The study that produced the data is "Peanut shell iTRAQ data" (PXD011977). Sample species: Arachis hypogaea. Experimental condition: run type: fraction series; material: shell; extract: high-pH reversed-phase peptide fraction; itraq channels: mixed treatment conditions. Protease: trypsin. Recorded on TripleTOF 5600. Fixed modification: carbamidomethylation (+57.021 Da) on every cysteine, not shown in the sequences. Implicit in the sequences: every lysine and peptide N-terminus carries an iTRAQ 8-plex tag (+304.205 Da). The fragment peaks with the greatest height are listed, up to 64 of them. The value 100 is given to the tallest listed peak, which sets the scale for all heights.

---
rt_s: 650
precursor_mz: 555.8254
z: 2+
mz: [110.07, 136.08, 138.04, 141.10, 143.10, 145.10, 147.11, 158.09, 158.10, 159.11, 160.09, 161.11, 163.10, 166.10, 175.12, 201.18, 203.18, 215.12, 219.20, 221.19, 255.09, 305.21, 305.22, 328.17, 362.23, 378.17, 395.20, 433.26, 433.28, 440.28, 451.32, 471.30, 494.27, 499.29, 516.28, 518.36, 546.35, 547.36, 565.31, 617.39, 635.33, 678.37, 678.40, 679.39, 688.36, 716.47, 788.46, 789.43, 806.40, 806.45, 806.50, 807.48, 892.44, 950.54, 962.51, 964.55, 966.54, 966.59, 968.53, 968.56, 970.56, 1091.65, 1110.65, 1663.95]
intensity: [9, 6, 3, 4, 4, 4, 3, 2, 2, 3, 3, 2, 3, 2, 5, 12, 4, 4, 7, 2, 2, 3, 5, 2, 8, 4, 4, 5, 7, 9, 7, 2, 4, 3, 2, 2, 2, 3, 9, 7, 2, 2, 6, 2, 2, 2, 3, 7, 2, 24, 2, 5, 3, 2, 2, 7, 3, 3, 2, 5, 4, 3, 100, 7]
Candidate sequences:
1. QLAVYGR 0.98
Mods: only the fixed ones
Monoisotopic mass: 1109.6500 Da
Error: -12.4 ppm
Share of listed intensity explained: 44%
Bond coverage: 5 of 6
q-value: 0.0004
Annotation: imm. Y (136.08), y1 (175.12), y2-NH3 (215.12), intact tag (305.21), y3-NH3 (378.17), y3 (395.20), b1 (433.28), y4 (494.27), a2 (518.36), b2 (546.35), y5 (565.31), b3 (617.39), y6 (678.40), b4 (716.47), parent (1110.65)